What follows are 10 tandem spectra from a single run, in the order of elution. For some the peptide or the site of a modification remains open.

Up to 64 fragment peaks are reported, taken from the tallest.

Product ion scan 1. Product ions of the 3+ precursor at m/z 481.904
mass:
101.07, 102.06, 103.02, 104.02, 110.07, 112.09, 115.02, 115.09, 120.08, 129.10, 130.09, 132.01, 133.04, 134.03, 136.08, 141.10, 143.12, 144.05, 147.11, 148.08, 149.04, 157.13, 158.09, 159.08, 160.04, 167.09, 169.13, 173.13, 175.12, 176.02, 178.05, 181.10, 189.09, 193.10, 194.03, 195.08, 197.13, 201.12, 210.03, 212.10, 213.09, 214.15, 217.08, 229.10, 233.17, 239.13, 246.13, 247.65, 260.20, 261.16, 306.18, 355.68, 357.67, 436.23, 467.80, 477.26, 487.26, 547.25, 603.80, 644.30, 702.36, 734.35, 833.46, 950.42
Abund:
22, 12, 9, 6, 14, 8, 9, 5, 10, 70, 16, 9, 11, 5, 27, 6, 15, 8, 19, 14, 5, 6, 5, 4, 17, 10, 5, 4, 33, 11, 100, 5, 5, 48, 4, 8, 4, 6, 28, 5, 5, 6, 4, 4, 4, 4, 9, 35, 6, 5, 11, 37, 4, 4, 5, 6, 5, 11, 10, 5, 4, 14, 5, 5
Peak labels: no ion series assigned
Peptide call: unassigned

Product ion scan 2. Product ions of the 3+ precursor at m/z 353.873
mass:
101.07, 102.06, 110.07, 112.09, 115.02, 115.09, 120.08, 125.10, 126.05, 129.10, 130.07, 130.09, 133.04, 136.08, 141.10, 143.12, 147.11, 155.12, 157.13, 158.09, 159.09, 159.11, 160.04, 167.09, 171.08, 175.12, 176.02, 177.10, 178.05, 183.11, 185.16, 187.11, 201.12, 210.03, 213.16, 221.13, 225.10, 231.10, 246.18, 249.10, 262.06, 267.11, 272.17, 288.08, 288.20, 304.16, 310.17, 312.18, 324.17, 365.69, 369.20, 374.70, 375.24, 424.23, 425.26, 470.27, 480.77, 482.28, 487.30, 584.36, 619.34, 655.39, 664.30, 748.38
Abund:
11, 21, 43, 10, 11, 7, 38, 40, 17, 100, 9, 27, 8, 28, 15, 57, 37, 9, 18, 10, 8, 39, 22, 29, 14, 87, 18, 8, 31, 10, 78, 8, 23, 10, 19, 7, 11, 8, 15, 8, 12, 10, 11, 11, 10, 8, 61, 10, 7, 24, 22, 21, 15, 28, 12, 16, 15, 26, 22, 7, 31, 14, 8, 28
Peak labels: y1 +R 175.12, y2 +H(cam) 369.20, y3 +I 482.28, y4 +H 619.34, y4^2 310.17, y5 +E 748.38, y5^2 374.70, y6^2 +V 424.23, y7^2 +L 480.77, b2 +VL 213.16, y1-NH3 158.09, y5-H2O^2 365.69, a2 185.16, imm E 102.06, imm H 110.07, imm R-NH3 112.09
Peptide call: VLVEHIH(cam)R - 0.60; VLVEH(cam)IHR - 0.15

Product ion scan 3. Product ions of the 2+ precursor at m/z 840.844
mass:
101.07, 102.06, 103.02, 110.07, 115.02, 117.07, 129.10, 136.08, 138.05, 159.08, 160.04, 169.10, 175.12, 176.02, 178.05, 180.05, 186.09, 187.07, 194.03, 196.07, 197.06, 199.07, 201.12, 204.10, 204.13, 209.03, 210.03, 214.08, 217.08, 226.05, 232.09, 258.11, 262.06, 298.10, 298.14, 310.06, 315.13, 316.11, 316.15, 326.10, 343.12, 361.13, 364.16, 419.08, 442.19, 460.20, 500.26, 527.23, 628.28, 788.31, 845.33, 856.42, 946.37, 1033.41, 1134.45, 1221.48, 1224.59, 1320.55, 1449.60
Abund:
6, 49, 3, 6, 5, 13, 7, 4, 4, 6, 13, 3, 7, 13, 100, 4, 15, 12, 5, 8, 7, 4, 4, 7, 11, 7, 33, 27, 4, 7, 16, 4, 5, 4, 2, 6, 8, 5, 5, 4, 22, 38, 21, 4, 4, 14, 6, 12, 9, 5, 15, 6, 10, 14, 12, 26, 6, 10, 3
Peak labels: y2 +GK 204.13, y3 +C(cam) 364.16, y4 +Y 527.23, y5 +T 628.28, y6 +C(cam) 788.31, y7 +G 845.33, y8 +T 946.37, y9 +S 1033.41, y10 +T 1134.45, y11 +S 1221.48, y12 +V 1320.55, y13 +E 1449.60, b2 +(cam)-SS 232.09, b3 +E 361.13, b4 +V 460.20, y1-H2O 129.10, b2-H2O 214.08, b3-H2O 343.12, b4-H2O 442.19, a1 117.07, a2 204.10, TG internal 159.08, SE-H2O internal 199.07, SE internal 217.08, SEV-H2O internal 298.14, SEV internal 316.15, imm E 102.06, imm Y 136.08
Peptide call: (cam)-SSEVSTSTGC(cam)TYC(cam)GK - 0.70

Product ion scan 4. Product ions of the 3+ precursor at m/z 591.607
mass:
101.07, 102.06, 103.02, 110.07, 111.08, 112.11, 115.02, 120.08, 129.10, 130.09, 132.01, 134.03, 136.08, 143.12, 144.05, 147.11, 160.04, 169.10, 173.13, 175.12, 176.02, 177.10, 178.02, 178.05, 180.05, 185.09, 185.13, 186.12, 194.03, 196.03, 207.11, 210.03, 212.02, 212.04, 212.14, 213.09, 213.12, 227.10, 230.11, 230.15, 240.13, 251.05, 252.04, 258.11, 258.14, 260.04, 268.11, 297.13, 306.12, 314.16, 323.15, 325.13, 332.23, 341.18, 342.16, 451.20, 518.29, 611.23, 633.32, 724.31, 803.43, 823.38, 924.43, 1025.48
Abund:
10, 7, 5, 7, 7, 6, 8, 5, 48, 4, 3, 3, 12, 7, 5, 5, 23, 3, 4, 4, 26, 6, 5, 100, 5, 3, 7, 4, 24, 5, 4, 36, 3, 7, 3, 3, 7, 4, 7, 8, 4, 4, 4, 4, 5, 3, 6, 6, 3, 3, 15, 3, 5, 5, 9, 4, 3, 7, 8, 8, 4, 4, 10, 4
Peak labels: y1 +K 147.11, y3 +GK 332.23, y5 +AD 518.29, y6 +D 633.32, y8 +GL 803.43, b2 +(cam)-FH 342.16, y1-H2O 129.10, y1-NH3 130.09, a1 177.10, a2 314.16, imm E 102.06, imm H 110.07, imm F 120.08
Peptide call: (cam)-FHPEEEGSGLDADGKK - 0.25; FH(cam)PEEEGSGLDADGKK - 0.10

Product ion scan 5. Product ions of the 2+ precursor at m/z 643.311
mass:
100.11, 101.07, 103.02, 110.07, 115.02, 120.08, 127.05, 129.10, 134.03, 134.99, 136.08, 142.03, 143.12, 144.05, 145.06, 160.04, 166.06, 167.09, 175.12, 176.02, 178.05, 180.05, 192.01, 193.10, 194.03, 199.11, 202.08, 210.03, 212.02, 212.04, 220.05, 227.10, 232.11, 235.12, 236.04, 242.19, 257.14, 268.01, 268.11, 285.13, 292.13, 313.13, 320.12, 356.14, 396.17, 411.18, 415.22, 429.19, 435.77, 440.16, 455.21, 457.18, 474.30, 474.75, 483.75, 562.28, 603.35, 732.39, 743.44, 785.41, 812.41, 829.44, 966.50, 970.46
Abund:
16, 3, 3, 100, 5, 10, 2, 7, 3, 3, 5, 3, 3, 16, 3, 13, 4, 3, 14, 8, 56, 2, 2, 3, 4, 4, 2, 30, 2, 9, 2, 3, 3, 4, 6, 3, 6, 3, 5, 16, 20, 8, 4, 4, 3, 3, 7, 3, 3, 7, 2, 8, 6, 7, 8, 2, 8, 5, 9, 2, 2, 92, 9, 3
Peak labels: y1 +R 175.12, y4 +VTV 474.30, y5 +E 603.35, y6 +E 732.39, y7 +P 829.44, y7^2 415.22, y8 +H 966.50, y8^2 483.75, b2 +(cam)-DF 320.12, b3 +H 457.18, y7-NH3 812.41, y8-H2O^2 474.75, a1 145.06, a2 292.13, a3 429.19, PE-CO internal 199.11, PE internal 227.10, HP internal 235.12, FH-CO internal 257.14, FH internal 285.13, PEE internal 356.14, PEEV internal 455.21, imm H 110.07, imm F 120.08
Peptide call: (cam)-DFHPEEVTVR - 0.50; D(cam)FHPEEVTVR - 0.15

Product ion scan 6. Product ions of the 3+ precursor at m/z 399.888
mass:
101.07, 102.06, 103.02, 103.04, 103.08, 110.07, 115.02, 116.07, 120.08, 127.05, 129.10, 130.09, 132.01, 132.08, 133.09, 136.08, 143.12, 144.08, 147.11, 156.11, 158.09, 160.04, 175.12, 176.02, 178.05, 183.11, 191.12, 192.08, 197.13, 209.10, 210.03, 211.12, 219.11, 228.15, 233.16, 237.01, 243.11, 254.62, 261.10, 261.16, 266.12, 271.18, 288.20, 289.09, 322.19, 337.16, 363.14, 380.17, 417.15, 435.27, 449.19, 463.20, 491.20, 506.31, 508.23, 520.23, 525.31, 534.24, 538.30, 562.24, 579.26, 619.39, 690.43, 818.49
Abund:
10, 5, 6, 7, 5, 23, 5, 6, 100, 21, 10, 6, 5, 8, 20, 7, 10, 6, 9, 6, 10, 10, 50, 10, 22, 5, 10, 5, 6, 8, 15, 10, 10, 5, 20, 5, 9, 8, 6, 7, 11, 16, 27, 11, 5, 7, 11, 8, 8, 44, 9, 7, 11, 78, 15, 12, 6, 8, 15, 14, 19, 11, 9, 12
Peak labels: y1 +R 175.12, y2 +L 288.20, y3 +F 435.27, y4 +A 506.31, y5 +L 619.39, y6 +A 690.43, y7 +Q 818.49, b3 +(cam)-NAH 380.17, b4 +Q 508.23, b4^2 254.62, b5 +A 579.26, y1-NH3 158.09, y2-NH3 271.18, b3-NH3 363.14, b4-NH3 491.20, b5-NH3 562.24, a1 144.08, AF-CO internal 191.12, AH internal 209.10, AF internal 219.11, FL-CO internal 233.16, FL internal 261.16, HQ internal 266.12, AHQ internal 337.16, imm Q 101.07, imm H 110.07, imm F 120.08
Peptide call: (cam)-NAHQALAFLR - 0.60; NAH(cam)QALAFLR - 0.15

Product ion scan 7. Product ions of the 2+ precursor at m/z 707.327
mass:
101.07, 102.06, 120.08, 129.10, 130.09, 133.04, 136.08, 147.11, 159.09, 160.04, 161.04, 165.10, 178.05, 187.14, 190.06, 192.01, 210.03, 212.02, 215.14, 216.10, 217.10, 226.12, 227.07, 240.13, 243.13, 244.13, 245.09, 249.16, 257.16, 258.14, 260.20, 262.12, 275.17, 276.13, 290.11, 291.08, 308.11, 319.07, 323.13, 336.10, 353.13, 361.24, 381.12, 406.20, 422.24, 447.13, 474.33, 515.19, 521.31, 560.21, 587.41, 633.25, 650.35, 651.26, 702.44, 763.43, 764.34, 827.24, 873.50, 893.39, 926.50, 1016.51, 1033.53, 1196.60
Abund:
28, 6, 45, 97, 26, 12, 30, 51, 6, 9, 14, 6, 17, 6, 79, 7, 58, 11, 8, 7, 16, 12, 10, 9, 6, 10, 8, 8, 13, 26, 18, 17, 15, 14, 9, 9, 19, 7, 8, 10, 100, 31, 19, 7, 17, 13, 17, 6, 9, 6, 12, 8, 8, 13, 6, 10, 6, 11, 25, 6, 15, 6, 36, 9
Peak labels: y1 +K 147.11, y2 +L 260.20, y3 +T 361.24, y4 +L 474.33, y5 +L 587.41, y6 +D 702.44, y8 +GN 873.50, y9 +C(cam) 1033.53, y10 +Y 1196.60, b2 +(cam)-C(cam)Y 381.12, b6 827.24, y1-H2O 129.10, y1-NH3 130.09, y9-NH3 1016.51, a1 190.06, a2 353.13, LT-CO internal 187.14, LT internal 215.14, C(cam)GND internal 447.13, imm C(cam) 133.04, imm Y 136.08
Peptide call: (cam)-C(cam)YC(cam)GNDLLTLK - 0.75

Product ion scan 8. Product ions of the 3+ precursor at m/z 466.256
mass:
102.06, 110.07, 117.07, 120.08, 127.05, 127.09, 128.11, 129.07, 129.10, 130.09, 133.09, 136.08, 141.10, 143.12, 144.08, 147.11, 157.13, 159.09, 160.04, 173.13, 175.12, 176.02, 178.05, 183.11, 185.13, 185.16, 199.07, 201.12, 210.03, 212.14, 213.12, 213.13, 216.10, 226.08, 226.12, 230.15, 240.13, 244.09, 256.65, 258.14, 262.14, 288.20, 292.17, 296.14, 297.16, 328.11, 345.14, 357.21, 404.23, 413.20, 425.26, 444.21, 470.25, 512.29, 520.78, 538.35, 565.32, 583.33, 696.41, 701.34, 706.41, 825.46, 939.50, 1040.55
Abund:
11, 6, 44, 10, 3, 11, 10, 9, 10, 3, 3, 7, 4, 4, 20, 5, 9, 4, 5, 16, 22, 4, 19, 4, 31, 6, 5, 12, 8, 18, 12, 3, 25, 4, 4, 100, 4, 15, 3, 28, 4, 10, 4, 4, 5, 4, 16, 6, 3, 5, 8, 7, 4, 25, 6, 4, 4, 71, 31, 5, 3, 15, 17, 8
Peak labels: y1 +R 175.12, y2 +L 288.20, y3 +H 425.26, y3^2 213.13, y4 +S 512.29, y4^2 256.65, y5 +A 583.33, y5^2 292.17, y6 +I 696.41, y7 +E 825.46, y8 +N 939.50, y8^2 470.25, y9 +T 1040.55, y9^2 520.78, b2 +(cam)-SL 258.14, b3 +V 357.21, b6 +TNE 701.34, y5-H2O 565.32, y7-H2O^2 404.23, b2-H2O 240.13, a1 117.07, a2 230.15, IA-CO internal 157.13, VT-CO internal 173.13, VT-H2O internal 183.11, IA internal 185.13, VT internal 201.12, TN internal 216.10, NE-H2O internal 226.08, NE internal 244.09, ASH internal 296.14, TNE internal 345.14, VTNE internal 444.21, imm E 102.06, imm H 110.07
Peptide call: (cam)-SLVTNEIASHLR - 0.70

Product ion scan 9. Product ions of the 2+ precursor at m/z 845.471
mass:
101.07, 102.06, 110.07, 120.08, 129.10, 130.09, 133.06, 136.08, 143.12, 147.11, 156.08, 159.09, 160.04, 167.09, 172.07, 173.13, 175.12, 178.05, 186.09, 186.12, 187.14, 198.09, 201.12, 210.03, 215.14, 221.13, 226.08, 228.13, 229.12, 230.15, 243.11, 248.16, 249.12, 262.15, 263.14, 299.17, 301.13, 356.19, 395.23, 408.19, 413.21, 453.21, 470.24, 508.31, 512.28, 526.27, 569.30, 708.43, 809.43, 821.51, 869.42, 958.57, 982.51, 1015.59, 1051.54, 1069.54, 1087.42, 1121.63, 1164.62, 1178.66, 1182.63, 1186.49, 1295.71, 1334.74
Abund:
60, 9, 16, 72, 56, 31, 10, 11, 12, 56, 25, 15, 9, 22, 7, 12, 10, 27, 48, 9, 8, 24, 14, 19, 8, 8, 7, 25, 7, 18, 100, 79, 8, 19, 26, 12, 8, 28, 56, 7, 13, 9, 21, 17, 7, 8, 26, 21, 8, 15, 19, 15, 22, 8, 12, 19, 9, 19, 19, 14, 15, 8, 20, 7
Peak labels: y1 +K 147.11, y2 +T 248.16, y3 +F 395.23, y4 +I 508.31, y6 +SI 708.43, y7 +I 821.51, y8 +H 958.57, y9 +Y 1121.63, y11 +NV 1334.74, b2 +(cam)-AN 243.11, b3 +L 356.19, b4 +N 470.24, b5 +V 569.30, b7 +YH 869.42, b8 +I 982.51, b9 +S 1069.54, b10 +I 1182.63, b11 +I 1295.71, y1-H2O 129.10, y1-NH3 130.09, y2-H2O 230.15, b2-NH3 226.08, b4-NH3 453.21, b9-H2O 1051.54, b9-H2O^2 526.27, b10-H2O 1164.62, a1 101.07, IS-CO internal 173.13, IS internal 201.12, FT-CO internal 221.13, NL internal 228.13, FT internal 249.12, VY internal 263.14, YH internal 301.13, imm H 110.07, imm F 120.08, imm Y 136.08
Peptide call: (cam)-ANLNVYHISIIFTK - 0.55

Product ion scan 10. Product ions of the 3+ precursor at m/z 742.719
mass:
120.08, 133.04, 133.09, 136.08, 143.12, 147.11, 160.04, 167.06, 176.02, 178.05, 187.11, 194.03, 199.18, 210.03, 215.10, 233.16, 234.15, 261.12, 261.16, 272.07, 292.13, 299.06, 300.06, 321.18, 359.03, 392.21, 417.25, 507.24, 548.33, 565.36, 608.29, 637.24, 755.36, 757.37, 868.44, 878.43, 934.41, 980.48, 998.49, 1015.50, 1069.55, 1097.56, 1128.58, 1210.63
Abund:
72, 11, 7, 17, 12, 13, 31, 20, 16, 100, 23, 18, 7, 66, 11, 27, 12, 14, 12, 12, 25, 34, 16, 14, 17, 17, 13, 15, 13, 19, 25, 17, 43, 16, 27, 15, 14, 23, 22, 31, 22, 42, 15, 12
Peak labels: y1 +K 147.11, y2 +S 234.15, y3 +S 321.18, y4 +A 392.21, y5 +D 507.24, y6 +T 608.29, y7 +F 755.36, y8 +L 868.44, y9 +F 1015.50, y10 +I 1128.58, b2 +DV 215.10, b7 757.37, b10 +PGS 998.49, b11 +V 1097.56, b12 +I 1210.63, b10-H2O 980.48, a2 187.11, a11 1069.55, IF-CO internal 233.16, IF internal 261.16, imm F 120.08
Peptide call: DVADRLSPGSVIFLFTDASSK isolated at M+1 - 0.99
Bonds covered: 13 of 20
Order not fixed by the main ion series: D1-V2, A3-S7, P8-S10

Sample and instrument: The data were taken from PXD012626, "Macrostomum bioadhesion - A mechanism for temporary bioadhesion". Source organism: Macrostomum lignano. The sample: strain: DV1; material: adhesive footprints. Protease used: trypsin. Recorded with HCD fragmentation (instrument: Q Exactive).